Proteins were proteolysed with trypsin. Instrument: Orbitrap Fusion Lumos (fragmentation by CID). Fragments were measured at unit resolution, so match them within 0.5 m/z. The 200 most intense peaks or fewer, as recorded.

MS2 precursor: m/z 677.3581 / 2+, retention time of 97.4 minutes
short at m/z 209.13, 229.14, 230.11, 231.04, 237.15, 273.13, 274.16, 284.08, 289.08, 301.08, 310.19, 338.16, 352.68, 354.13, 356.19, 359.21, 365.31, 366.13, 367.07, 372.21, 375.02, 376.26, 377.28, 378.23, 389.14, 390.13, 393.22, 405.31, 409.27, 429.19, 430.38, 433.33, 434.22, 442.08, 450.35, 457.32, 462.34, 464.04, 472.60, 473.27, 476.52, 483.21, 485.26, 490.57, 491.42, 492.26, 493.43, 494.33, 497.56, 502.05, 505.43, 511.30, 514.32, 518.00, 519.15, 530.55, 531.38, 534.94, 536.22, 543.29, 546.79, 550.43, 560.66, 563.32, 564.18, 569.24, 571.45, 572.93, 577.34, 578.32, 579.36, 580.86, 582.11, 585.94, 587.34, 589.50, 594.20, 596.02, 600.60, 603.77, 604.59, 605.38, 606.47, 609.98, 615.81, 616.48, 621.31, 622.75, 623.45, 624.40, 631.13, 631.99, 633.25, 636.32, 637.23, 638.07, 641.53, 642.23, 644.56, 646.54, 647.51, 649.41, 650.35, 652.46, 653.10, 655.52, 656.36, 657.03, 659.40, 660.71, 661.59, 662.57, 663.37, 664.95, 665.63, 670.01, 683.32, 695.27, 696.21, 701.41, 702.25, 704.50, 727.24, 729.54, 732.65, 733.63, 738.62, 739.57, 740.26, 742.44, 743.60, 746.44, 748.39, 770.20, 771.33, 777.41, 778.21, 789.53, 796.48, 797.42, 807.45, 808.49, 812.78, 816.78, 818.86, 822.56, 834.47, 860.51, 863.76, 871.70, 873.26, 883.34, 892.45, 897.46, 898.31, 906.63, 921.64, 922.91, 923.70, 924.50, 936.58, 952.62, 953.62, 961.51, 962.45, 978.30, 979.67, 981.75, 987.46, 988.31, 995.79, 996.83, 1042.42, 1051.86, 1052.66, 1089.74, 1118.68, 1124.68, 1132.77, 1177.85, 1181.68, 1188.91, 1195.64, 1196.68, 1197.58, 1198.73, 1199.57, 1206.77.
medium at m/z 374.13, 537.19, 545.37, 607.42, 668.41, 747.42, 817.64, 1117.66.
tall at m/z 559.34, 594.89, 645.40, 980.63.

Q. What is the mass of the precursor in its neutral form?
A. It comes to 1352.702 Da, via (m/z − 1.00728) × 2.

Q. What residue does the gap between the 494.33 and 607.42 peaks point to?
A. A gap of 113.09 fits leucine or isoleucine (L/I), residue mass 113.08.

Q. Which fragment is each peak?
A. y(2)+ = 237.15 | y(3)+ = 374.13 | y(3)+ isotope = 375.02 | b(1)+ = 393.22 | b(2)+ = 494.33 | y(4)+ = 537.19 | b(7)++ = 559.34 | b(3)-H2O+ = 589.50 | b(8)++ = 594.89 | b(3)+ = 607.42 | parent-H2O++ = 668.41 | y(6)+ = 747.42 | y(6)+ isotope = 748.39 | a(5)+ = 789.53 | b(5)+ = 817.64 | y(7)+ = 860.51 | a(6)+ = 952.62 | y(8)+ = 961.51 | y(8)+ isotope = 962.45 | b(6)+ = 980.63 | b(6)+ isotope = 981.75 | b(7)+ = 1117.66 | b(7)+ isotope = 1118.68

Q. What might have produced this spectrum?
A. [TMT6plex]-YTLPLYHAM[Oxidation]
Assignment confidence: almost certain, 99%
Close rivals: none close

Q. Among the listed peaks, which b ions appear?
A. b1, b2, b3, b5, b6, b7 and b8.

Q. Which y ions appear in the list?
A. y2, y3, y4, y6, y7 and y8.